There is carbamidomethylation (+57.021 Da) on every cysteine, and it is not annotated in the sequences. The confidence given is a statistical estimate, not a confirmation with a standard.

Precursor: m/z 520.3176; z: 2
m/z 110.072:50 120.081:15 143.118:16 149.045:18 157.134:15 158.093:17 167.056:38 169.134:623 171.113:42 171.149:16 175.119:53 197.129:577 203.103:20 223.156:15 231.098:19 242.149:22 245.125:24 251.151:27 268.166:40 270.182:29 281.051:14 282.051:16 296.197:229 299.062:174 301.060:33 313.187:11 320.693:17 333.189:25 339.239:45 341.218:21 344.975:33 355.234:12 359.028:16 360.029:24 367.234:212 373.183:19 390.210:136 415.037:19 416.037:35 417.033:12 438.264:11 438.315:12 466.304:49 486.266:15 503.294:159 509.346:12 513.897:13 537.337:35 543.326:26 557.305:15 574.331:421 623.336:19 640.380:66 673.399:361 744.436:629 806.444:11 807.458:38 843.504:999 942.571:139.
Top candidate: PVVAVALGASR, probability 0.99
Chemical formula: C46H82N14O13
Calculated monoisotopic mass: 1038.6186 Da
Precursor error: +2.0 ppm
Protein's organism: Homo sapiens
Observed mass: 1038.621 Da
Residues whose order the peaks leave open: A9-S10
Interpreted peaks:
m/z 843.504: y9
m/z 744.436: y8
m/z 169.134: a2
m/z 197.129: b2
m/z 574.331: y6
m/z 673.399: y7
m/z 296.197: b3
m/z 367.234: b4
m/z 503.294: y5
m/z 942.571: y10
m/z 390.210: y4
m/z 175.119: y1
m/z 466.304: b5
m/z 339.239: a4
m/z 171.113: VA internal
m/z 537.337: b6
m/z 270.182: VVA internal
m/z 333.189: y3
m/z 245.125: y2-NH3
m/z 242.149: AVA internal
m/z 341.218: VAVA internal
m/z 373.183: y4-NH3
m/z 158.093: y1-NH3
m/z 143.118: VA-CO internal
m/z 486.266: y5-NH3
m/z 557.305: y6-NH3
m/z 509.346: a6
m/z 355.234: AVAL internal
m/z 313.187: ALGA internal

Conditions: Sampled organism(s): Homo sapiens. The fragmentation method was HCD.